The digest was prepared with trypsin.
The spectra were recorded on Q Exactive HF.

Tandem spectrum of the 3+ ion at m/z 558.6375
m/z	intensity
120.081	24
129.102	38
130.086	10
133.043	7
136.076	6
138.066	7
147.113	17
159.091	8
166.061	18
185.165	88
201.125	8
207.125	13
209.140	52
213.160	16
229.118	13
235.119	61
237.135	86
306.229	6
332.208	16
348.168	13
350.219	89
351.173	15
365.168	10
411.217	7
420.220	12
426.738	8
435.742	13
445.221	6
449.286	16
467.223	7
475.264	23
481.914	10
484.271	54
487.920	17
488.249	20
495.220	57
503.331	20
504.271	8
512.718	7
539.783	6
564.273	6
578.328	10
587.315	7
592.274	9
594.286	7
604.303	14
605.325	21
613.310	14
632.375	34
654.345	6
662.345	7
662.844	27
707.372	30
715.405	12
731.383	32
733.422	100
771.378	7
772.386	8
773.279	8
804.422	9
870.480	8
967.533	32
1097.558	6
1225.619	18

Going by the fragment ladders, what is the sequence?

The precursor appears at m/z 558.6375 with charge 3+; its neutral mass is 1672.891 Da.

y series | from C-terminus | start H2O + H+ (19.018):
y1 147.113: +128.095 = K
y(n) 503.331: +356.218 = a stretch that the mass alone does not identify
y(n) 632.375: +129.044 = E
y(n) 733.422: +101.047 = T
y(n) 870.480: +137.058 = H
y(n) 967.533: +97.053 = P
y(n) 1225.619: +258.086 = possibly E + E
Interval from the last y ion to the full peptide (MH+): 448.28 = a stretch that the mass alone does not identify

b fragments, read from the N-terminus, starting with one proton (1.007):
b2 213.160: +212.153 = a gap that could be L/I + V
b3 350.219: +137.059 = H
b4 449.286: +99.067 = V
b5 578.328: +129.042 = E
b6 707.372: +129.044 = E
b7 804.422: +97.050 = P

Result: <gap 212.153>HVEEPHTE<gap 356.218>K, incomplete where a mass is shown.

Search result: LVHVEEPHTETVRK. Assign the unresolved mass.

The gap of 212.153 is LV, calculated 212.152.
The gap of 356.218 is TVR, calculated 356.217.
Its calculated mass is 1672.890 Da, and the precursor gives 1672.891.

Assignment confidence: 99%
Fragment ions:
129.10: y1-H2O
130.09: y1-NH3
147.11: y1
185.17: a2
201.13: TV internal
207.13: PH-CO internal
209.14: VH-CO internal
213.16: b2
229.12: VE internal
235.12: PH internal
237.14: VH internal
332.21: b3-H2O
350.22: b3
426.74: y7-H2O 2+
435.74: y7 2+
449.29: b4
475.26: y8-H2O 2+
484.27: y8 2+
487.92: y12 3+
488.25: y12 3+ isotope
495.22: HVEE internal
503.33: y4
539.78: y9-H2O 2+
578.33: b5
604.30: y10-H2O 2+
613.31: y10 2+
632.38: y5
662.84: y11 2+
707.37: b6
715.41: y6-H2O
731.38: y12 2+
733.42: y6
804.42: b7
870.48: y7
967.53: y8
1225.62: y10